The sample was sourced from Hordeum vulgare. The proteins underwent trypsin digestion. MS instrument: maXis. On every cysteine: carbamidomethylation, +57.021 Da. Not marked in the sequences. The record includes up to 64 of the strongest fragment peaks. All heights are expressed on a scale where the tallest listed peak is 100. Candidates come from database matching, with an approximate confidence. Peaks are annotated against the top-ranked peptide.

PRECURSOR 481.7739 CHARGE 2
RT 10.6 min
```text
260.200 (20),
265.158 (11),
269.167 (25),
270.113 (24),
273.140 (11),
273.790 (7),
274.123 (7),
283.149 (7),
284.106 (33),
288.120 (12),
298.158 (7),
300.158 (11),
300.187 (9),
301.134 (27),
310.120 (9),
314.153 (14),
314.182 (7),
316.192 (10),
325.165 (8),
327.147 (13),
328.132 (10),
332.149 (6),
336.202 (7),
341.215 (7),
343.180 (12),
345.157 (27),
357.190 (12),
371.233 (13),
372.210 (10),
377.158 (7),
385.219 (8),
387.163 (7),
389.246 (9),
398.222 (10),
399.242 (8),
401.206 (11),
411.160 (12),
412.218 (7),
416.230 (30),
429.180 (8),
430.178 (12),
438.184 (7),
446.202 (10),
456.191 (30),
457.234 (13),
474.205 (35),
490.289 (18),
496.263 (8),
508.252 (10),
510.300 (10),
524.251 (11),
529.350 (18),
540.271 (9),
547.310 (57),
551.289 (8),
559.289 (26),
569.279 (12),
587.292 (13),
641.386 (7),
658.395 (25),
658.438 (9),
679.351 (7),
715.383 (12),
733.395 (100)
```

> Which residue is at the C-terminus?
Lysine [K].

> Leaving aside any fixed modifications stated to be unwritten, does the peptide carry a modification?
No, none to report.

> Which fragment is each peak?
260.200: y2 +IK, 389.246: y3 +E, 490.289: y4 +T, 547.310: y5 +G, 733.395: y6 +W, 416.230: b3 +TKW, 371.233: y3-H2O, 372.210: y3-NH3, 265.158: y5-H2O++, 715.383: y6-H2O, 398.222: b3-H2O, 288.120: internal GTE, 327.147: internal WGT-H2O, 345.157: internal WGT, 401.206: internal GTEI, 474.205: internal WGTE

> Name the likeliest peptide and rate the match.
TKWGTEIK - 99%

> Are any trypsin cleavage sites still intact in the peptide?
The enzyme failed to cut after K2, giving a count of 1.

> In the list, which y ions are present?
y2, y3, y4, y5 and y6.